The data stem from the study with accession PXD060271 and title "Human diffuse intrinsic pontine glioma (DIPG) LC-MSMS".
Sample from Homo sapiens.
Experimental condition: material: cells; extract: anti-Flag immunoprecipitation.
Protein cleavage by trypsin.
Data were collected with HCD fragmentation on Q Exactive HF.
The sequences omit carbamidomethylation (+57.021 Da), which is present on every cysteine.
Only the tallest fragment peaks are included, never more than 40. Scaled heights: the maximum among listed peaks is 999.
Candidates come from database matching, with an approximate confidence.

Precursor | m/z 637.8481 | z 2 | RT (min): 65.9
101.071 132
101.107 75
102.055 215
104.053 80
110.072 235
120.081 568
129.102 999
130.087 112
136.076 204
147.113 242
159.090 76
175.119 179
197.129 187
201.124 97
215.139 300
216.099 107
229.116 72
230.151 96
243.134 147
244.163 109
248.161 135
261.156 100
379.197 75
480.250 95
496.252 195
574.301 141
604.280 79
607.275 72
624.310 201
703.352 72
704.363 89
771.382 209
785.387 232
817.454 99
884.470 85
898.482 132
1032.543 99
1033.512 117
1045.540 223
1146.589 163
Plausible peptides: {"KTFLFSATMTK": 0.99}
Molecular formula: C59H95N13O16S
Calculated monoisotopic mass: 1273.6740 Da
Explained intensity: 44%
Bond coverage: 6 of 10
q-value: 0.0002
From protein: Probable ATP-dependent RNA helicase DDX47 (DDX47, Q9H0S4)
Position in protein: 200-210
Protein's organism: Homo sapiens
Observed mass: 1273.682 Da
Stretches of unproven order: F3-L4, F5-A7, T8-M9
Peak assignments: a1+ at 101.107, imm. M at 104.053, imm. F at 120.081, y1-H2O+ at 129.102, y1-NH3+ at 130.087, y1+ at 147.113, b2+ at 230.151, y2+ at 248.161, y4+ at 480.250, y7+ at 785.387, y9+ at 1045.540, y10+ at 1146.589